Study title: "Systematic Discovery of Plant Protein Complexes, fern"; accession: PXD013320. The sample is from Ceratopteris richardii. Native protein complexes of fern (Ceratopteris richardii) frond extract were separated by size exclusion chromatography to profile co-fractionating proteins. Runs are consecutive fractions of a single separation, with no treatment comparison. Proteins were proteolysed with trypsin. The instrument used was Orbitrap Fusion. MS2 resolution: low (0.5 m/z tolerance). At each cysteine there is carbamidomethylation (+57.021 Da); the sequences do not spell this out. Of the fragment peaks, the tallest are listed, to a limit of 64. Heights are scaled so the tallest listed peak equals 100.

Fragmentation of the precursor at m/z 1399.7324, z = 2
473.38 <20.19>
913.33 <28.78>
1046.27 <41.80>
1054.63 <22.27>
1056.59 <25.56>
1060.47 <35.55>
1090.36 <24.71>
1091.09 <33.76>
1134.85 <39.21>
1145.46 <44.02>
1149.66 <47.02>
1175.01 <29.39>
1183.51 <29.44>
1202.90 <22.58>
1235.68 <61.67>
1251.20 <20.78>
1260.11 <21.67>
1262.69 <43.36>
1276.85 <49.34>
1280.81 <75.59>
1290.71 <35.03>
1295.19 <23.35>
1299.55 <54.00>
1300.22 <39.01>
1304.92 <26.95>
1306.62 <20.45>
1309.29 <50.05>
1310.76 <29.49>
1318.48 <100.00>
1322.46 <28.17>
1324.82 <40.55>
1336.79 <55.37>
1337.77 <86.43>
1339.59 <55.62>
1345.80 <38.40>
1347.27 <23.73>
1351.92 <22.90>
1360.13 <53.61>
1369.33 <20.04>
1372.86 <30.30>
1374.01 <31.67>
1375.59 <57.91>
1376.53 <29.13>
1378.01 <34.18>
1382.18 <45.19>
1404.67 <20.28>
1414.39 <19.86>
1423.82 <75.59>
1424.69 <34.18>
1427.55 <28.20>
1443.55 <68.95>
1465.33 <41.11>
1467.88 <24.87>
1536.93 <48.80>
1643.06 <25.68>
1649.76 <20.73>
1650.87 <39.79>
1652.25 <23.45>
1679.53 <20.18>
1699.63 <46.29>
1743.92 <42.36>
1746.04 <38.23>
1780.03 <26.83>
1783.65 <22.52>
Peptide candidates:
1. VGDSGENYVDILLSPVQVGTPVNNALK	about even
Annotation:
1423.82 → y14
1375.59 → b13
1336.79 → y13
1536.93 → y15
1149.66 → b11
1262.69 → b12
1424.69 → y14 M+1
1376.53 → b13 M+1